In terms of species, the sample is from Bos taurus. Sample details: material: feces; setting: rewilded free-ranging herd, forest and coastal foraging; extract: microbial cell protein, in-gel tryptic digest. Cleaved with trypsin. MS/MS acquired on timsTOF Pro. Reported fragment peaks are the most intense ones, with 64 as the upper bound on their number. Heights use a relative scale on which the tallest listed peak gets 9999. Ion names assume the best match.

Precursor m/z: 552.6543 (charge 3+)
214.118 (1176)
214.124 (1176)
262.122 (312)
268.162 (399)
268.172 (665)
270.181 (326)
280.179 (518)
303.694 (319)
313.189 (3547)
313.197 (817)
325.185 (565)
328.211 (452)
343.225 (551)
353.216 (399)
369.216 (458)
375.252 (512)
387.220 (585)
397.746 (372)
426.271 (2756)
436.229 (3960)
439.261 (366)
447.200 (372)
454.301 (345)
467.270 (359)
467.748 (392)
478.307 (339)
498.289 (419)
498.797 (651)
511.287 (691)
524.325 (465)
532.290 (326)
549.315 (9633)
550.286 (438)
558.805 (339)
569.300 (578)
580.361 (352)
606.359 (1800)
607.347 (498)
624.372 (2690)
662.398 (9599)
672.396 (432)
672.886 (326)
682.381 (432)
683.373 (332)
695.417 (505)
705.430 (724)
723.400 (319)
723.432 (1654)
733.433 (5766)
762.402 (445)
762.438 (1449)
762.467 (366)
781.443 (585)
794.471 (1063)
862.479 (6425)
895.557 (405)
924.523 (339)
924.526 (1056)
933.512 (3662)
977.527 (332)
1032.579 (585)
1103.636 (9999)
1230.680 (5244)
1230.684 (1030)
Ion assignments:
y3 436.229
y4 549.315
y5 662.398
y6 733.433
y7 862.479
y8 933.512
y8^2 467.270
y9 1032.579
y11 1230.684
y12^2 672.396
b2 214.118
b3 313.189
b4 426.271
b6 624.372
b7 723.432
b8 794.471
y4-NH3 532.290
y10-NH3^2 558.805
b6-H2O 606.359
b6-NH3 607.347
b7-H2O 705.430
b10-NH3 977.527
Proposed sequence: VNVIPTVAEAIINFR
Confidence: 99%
PTMs: none | Precursor mass error: +0.3 ppm | Backbone bonds with an ion: 10 of 14 | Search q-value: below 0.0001 | Protein: N-fatty-acyl-amino acid synthase/hydrolase PM20D1 (PM20D1, E1BJX8) | Protein's organism: Bos taurus | Measured neutral mass: 1654.941 Da | Residues the ladder does not order: V1-N2, P5-T6, N13-R15